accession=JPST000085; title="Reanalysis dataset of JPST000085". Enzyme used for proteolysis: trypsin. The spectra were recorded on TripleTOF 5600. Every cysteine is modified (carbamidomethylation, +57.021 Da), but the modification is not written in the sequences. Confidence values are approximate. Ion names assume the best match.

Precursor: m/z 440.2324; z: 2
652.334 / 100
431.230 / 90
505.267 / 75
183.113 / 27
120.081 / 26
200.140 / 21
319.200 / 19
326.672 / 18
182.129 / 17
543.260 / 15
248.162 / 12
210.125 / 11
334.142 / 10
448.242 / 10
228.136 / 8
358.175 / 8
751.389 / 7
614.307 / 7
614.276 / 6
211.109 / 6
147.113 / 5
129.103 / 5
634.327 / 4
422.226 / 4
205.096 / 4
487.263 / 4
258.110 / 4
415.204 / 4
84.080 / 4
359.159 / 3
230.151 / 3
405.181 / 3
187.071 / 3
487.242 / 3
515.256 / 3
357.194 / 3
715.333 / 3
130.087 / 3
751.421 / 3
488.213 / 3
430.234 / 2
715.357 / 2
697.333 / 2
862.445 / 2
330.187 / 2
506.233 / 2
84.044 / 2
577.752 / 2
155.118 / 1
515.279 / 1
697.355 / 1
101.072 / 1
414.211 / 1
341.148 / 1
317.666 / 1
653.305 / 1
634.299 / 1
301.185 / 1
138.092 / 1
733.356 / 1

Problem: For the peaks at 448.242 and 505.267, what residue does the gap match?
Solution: Observed 57.025, residue mass 57.021, matched to glycine (G).

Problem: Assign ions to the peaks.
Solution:
- y1, 147.11
- y2, 248.16
- y3, 319.20
- y4, 448.24
- y5, 505.27
- y6, 652.33
- y6²⁺, 326.67
- b2, 228.14
- b7, 733.36
- y1-H2O, 129.10
- y1-NH3, 130.09
- y2-H2O, 230.15
- y3-H2O, 301.19
- y4-H2O, 430.23
- y6-H2O, 634.33
- y6-H2O²⁺, 317.67
- b2-H2O, 210.13
- b2-NH3, 211.11
- b3-H2O, 357.19
- b3-NH3, 358.18
- b4-H2O, 414.21
- b4-NH3, 415.20
- b5-H2O, 543.26
- b6-H2O, 614.31
- b7-H2O, 715.36
- a1, 101.07
- a2, 200.14
- precursor-H2O²⁺, 431.23
- internal-GE, 187.07
- internal-FG, 205.10
- internal-GEA, 258.11
- internal-FGE, 334.14
- internal-GEAT, 359.16
- internal-FGEA, 405.18
- immonium E-H2O, 84.04
- immonium K-NH3, 84.08
- immonium F, 120.08

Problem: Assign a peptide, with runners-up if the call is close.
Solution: QVFGEATK [high, 99%]

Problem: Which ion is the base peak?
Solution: m/z 652.334: y6, the last 6 residues (FGEATK), charge 1+.

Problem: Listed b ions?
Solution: b2 and b7.